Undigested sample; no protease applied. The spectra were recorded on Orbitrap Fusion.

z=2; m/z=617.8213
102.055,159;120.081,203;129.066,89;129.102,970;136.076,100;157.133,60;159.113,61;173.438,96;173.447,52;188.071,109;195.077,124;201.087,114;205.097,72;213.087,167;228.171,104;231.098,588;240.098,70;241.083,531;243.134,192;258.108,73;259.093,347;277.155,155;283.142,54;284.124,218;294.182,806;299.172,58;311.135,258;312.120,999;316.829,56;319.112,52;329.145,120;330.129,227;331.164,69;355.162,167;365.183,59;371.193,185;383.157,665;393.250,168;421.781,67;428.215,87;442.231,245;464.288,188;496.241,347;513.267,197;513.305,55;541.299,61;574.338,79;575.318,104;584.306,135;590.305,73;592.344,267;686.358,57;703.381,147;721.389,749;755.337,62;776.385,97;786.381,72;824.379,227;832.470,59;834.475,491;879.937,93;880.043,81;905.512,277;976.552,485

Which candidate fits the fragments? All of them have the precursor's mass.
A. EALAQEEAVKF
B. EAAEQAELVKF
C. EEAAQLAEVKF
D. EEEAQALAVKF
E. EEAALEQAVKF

Answer: E (EEAALEQAVKF). The number of matched b and y ions is 5 for A, 4 for B, 7 for C, 5 for D and 10 for E.

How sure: 99%
What each peak is: 294.182 = y2, 393.250 = y3, 464.288 = y4, 592.344 = y5, 721.389 = y6, 834.475 = y7, 905.512 = y8, 976.552 = y9, 259.093 = b2, 330.129 = b3, 277.155 = y2-NH3, 575.318 = y5-NH3, 703.381 = y6-H2O, 241.083 = b2-H2O, 312.120 = b3-H2O, 383.157 = b4-H2O, 496.241 = b5-H2O, 824.379 = b8-H2O, 102.055 = a1, 231.098 = a2, 201.087 = EA internal, 228.171 = VK internal, 240.098 = EQ-H2O internal, 243.134 = LE internal, 258.108 = EQ internal, 299.172 = QAV internal, 311.135 = EQA-H2O internal, 329.145 = EQA internal, 371.193 = LEQ internal, 428.215 = EQAV internal, 442.231 = ALEQ internal, 120.081 = Imm-F